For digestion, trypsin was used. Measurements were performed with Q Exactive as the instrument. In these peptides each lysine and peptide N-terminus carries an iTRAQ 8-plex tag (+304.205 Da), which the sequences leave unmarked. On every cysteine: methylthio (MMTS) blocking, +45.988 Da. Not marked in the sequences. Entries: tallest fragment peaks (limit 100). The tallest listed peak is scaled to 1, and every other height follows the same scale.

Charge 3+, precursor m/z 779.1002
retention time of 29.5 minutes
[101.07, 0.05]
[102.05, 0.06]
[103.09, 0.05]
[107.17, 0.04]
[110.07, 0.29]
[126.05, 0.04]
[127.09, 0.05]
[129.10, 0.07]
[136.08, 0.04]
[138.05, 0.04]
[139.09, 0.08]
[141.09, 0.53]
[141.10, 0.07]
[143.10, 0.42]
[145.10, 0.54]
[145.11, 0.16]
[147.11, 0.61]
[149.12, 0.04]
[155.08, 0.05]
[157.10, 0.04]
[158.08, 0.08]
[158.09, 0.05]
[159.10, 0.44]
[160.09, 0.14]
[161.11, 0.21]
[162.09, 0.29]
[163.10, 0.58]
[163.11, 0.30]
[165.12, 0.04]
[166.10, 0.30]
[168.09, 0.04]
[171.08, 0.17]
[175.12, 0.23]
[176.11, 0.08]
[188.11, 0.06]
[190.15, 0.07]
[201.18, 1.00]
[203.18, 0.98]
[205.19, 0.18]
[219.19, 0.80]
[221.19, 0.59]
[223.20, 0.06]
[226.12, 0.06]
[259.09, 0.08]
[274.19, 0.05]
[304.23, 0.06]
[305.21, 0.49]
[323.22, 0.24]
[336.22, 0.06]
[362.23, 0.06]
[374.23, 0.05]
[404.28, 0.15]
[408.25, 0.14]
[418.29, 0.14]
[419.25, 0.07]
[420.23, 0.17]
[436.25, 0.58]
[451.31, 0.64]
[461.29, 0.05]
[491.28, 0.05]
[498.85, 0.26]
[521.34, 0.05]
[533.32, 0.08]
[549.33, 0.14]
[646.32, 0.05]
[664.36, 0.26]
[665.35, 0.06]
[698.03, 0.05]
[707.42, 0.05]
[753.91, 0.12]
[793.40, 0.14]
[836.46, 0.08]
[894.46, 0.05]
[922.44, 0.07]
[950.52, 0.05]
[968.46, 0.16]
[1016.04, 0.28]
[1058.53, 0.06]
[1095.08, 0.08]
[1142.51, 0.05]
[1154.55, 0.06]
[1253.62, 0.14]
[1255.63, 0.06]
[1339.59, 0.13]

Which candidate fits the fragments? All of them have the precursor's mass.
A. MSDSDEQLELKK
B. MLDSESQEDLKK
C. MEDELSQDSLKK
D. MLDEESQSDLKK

D

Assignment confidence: 99%
Peak assignments:
  101.07 imm. Q
  102.05 imm. E
  305.21 whole tag
  408.25 a(1)
  436.25 b(1)
  451.31 y(1)
  498.85 y(3)++
  521.34 a(2)
  549.33 b(2)
  664.36 b(3)
  707.42 y(7)++
  793.40 b(4)
  836.46 y(9)++
  922.44 b(5)
  950.52 y(11)++
  1339.59 b(9)